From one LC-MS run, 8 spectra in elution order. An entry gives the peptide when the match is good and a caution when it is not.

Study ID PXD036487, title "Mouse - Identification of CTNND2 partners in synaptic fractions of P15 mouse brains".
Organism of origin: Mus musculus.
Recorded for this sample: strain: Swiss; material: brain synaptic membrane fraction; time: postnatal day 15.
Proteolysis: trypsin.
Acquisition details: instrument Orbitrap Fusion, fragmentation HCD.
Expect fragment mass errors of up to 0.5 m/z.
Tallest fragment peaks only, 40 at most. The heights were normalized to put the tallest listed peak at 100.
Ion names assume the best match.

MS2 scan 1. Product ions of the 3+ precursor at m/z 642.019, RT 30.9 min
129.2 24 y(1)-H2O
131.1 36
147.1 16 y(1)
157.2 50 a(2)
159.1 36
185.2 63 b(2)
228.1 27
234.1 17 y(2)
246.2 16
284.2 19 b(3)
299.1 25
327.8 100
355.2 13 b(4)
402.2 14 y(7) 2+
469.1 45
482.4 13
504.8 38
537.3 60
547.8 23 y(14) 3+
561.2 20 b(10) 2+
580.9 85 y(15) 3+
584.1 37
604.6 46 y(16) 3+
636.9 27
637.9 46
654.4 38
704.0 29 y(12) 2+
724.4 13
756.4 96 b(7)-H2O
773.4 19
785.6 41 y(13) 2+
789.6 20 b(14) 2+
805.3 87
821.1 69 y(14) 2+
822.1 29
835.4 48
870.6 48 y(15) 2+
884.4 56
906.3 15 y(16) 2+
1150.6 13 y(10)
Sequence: LAVAYKQPIHHN(+0.98)GFISK
Confidence: 0.90
Calculated monoisotopic mass: 1923.0367 Da
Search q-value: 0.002

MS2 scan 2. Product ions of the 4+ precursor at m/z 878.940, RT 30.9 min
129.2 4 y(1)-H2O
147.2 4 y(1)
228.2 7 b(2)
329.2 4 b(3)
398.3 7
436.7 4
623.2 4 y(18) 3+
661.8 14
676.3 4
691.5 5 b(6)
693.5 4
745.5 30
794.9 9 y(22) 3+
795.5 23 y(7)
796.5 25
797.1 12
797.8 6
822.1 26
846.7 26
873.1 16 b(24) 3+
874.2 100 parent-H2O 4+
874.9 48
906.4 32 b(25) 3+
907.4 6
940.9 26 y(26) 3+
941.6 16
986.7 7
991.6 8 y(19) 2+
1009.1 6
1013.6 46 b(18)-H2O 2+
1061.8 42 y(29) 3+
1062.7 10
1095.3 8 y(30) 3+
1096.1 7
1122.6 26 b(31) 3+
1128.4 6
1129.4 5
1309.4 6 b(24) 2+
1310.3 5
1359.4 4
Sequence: LNTPQHPPEDREDDRGVSQSSSALVPRPSPNK with an M+2 precursor
Confidence: 0.90
Calculated monoisotopic mass: 3509.7247 Da
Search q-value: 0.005

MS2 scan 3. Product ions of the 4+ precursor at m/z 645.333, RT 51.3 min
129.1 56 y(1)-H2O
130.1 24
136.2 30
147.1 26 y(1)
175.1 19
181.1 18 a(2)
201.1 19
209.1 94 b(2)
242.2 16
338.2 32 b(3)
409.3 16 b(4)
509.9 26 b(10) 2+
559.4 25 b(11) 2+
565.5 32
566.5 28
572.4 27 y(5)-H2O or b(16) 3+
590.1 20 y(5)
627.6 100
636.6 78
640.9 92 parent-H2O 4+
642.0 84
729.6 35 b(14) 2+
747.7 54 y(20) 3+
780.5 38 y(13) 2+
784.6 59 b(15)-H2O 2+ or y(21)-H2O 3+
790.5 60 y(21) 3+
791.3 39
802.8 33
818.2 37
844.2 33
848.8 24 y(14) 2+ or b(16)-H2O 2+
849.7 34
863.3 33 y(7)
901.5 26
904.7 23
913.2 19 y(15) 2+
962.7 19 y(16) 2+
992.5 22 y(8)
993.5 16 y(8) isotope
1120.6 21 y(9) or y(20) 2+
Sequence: AHEASSAVQHVNLLKEWSNSLEK with an M+1 precursor
Confidence: 0.99
Calculated monoisotopic mass: 2576.2983 Da
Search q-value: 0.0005

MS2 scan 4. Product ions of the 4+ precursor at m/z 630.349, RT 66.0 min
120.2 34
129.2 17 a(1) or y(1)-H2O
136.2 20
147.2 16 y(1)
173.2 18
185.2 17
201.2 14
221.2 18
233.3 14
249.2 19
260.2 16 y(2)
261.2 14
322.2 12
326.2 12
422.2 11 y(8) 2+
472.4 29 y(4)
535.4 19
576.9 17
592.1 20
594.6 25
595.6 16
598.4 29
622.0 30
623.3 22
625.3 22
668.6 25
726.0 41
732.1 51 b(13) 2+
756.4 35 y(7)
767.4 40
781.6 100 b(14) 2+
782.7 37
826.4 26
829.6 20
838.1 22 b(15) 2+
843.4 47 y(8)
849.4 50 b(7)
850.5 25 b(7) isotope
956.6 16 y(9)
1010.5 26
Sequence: RLIYTSDPKYPGAVLSGNLPDLK with an M+1 precursor
Confidence: 0.90
Calculated monoisotopic mass: 2516.3639 Da
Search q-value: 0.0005

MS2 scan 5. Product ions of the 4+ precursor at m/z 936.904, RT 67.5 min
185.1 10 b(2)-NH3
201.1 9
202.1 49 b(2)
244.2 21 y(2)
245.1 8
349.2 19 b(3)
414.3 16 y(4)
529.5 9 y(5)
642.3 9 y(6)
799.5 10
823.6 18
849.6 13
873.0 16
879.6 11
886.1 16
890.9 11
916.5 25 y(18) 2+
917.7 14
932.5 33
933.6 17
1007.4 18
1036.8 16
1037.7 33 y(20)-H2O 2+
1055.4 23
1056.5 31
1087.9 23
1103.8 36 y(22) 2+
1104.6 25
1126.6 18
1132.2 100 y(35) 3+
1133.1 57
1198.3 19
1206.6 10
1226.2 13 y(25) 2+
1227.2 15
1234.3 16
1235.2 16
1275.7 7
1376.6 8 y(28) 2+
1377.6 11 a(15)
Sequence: SNFPMGPGSDGPM(+15.99)GGMGGMEPHHMNGSLGSGDIDGLPK with an M+3 precursor
Confidence: 0.35
Other candidates: SNFPMGPGSDGPMGGM(+15.99)GGMEPHHMNGSLGSGDIDGLPK with an M+3 precursor (0.30); SNFPM(+15.99)GPGSDGPMGGMGGMEPHHMNGSLGSGDIDGLPK with an M+3 precursor (0.15); SNFPMGPGSDGPMGGMGGM(+15.99)EPHHMNGSLGSGDIDGLPK with an M+3 precursor (0.05)
The fragments leave the site open.

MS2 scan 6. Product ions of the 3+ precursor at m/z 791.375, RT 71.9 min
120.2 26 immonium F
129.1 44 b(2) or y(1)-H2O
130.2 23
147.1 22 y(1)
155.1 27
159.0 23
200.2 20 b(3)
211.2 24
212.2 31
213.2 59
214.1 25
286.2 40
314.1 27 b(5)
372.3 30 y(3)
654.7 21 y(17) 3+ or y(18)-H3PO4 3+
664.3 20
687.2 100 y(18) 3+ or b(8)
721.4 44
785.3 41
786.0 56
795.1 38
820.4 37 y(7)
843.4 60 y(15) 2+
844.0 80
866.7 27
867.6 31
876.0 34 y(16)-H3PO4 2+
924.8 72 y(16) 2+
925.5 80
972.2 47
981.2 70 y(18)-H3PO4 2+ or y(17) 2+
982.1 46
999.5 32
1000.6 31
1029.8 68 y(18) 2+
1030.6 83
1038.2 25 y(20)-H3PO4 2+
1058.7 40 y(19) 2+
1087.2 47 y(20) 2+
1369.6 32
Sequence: AGAGGPLYGDGYGFRLPPSS(+79.97)PQK
Confidence: 0.80
Other candidates: AGAGGPLYGDGYGFRLPPS(+79.97)SPQK (0.05)
The fragments leave the site open.

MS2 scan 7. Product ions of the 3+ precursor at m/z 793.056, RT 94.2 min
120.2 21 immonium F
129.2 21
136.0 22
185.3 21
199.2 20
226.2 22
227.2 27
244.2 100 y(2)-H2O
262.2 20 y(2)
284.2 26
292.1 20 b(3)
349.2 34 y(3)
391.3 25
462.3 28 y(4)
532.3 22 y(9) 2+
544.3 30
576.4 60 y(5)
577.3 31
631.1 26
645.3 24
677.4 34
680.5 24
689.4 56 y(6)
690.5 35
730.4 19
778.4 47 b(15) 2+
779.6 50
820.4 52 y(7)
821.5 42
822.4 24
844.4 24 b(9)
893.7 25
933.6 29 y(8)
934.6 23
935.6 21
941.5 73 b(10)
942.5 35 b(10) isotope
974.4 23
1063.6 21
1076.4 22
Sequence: SGFAGPVIDPENEELMLNISSR with an M+2 precursor
Confidence: 0.80
Other candidates: SGFAGPVIDPENEELMLN(+0.98)ISSR with an M+1 precursor (0.10); SGFAGPVIDPEN(+0.98)EELMLNISSR with an M+1 precursor (0.10)
The 1 Da shift has two readings: isotope or deamidation.

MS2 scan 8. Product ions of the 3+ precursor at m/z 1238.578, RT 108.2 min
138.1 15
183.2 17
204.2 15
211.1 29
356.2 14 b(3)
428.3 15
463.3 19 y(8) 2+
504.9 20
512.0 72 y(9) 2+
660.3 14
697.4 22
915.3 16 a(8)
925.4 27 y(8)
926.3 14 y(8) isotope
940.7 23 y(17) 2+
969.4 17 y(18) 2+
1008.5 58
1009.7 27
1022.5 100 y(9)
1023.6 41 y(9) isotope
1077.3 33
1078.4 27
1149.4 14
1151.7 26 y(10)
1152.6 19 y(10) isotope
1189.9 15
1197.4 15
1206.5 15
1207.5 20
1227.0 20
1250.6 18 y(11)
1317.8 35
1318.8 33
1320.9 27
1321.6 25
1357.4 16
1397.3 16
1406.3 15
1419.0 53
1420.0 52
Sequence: LELIEDDDNGLESDFAGPGDTMQVEPPPLEINSR with an M+1 precursor
Confidence: 0.50
Other candidates: LELIEDDDN(+0.98)GLESDFAGPGDTMQVEPPPLEINSR (0.05)
The 1 Da shift has two readings: isotope or deamidation.